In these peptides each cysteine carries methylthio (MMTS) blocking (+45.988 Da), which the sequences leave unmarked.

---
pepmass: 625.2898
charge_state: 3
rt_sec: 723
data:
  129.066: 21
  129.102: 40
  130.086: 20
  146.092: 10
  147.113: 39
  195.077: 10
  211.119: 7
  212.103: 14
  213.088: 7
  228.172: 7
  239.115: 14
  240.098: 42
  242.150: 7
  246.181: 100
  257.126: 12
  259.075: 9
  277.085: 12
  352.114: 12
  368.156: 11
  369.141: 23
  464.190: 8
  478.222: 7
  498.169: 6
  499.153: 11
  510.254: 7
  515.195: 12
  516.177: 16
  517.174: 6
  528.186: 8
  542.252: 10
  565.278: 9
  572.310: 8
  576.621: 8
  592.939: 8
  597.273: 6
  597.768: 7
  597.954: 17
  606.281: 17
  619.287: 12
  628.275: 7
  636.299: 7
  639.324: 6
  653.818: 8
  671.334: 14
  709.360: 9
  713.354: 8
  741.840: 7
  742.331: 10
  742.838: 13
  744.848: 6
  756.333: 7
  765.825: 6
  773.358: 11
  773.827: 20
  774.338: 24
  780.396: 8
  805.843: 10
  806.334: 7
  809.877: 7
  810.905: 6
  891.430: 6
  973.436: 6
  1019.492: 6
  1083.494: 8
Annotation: 246.181 = y2, 240.098 = b2-NH3, 129.102 = y1-H2O, 147.113 = y1, 774.338 = b6, 369.141 = b3-NH3, 130.086 = y1-NH3, 606.281 = y10-NH3^2+, 516.177 = b4-NH3, 671.334 = y11^2+, 239.115 = b2-H2O, 277.085 = EM[+15.9949] internal, 515.195 = b4-H2O, 619.287 = parent-H2O^3+, 257.126 = b2, 773.358 = y6, 368.156 = b3-H2O, 542.252 = y9-NH3^2+, 805.843 = b13-H2O^2+, 259.075 = EM[+15.9949]-H2O internal, 709.360 = y6-CH4SO, 1083.494 = b9-H2O, 780.396 = y7-CH4SO, 528.186 = HM[+15.9949]QD internal, 478.222 = y8-NH3^2+, 228.172 = y2-H2O, 636.299 = y5, 628.275 = b5-H2O, 242.150 = LQ internal, 756.333 = b6-H2O, 806.334 = b13-NH3^2+, 744.848 = y12^2+
Peptide: QQEM[+15.9949]LQQQAHM[+15.9949]QDVK, probability 0.99
Monoisotopic mass: 1872.8458 Da | Precursor error: +0.9 ppm | Share of listed intensity explained: 65% | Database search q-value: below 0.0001 | Protein match: Uncharacterized protein ZC21.3-like (LOC103518590, A0A3Q0JGE8) | Protein positions: 117-131 | Neutral mass: 1872.848 Da | Residues whose order the peaks leave open: L5-Q6, Q7-A9, M11-D13

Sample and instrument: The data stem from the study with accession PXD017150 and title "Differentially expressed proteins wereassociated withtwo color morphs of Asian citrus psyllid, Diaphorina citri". The analysed material came from Diaphorina citri. Protease used: trypsin. Instrument used: Q Exactive.